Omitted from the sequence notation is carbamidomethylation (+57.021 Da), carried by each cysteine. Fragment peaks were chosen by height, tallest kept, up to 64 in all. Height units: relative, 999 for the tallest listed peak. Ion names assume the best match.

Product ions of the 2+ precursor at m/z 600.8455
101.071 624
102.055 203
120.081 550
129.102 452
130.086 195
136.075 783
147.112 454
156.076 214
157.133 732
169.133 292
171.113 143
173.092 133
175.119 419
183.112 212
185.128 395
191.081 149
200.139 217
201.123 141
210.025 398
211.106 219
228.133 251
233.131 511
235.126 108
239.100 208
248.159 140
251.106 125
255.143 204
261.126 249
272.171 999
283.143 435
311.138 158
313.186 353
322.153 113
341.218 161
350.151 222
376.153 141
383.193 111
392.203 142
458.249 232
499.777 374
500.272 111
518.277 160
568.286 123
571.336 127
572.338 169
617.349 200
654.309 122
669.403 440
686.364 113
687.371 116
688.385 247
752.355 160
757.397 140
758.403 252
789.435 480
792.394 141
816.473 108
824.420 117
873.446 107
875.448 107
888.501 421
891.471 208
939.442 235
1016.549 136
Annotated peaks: 147.112 -> y1 | 518.277 -> y4 | 617.349 -> y5 | 688.385 -> y6 | 789.435 -> y7 | 888.501 -> y8 | 185.128 -> b2 | 313.186 -> b3 | 129.102 -> y1-H2O | 130.086 -> y1-NH3 | 500.272 -> y4-H2O | 499.777 -> y9-H2O++ | 157.133 -> a2 | 341.218 -> internal LQV | 101.071 -> Imm-Q | 102.055 -> Imm-E
Sequence: ALQVTAVELEK
Chance of being right: 0.99
Calculated monoisotopic mass: 1199.6762 Da; Intensity explained: 33%; Cleavages seen: 7 of 10

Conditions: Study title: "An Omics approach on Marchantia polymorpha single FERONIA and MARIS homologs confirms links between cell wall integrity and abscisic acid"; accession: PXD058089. The analysed material came from Marchantia polymorpha. Sample details: run type: fraction series; material: thallus with rhizoids; pooled conditions: Tak-1, Tak-2, Mpfer-1, Mpmri-1; extract: strong cation exchange fractionation; fraction: SCX fraction 5. Proteins were cut into peptides with trypsin. Which instrument and fragmentation? Q Exactive Plus and HCD.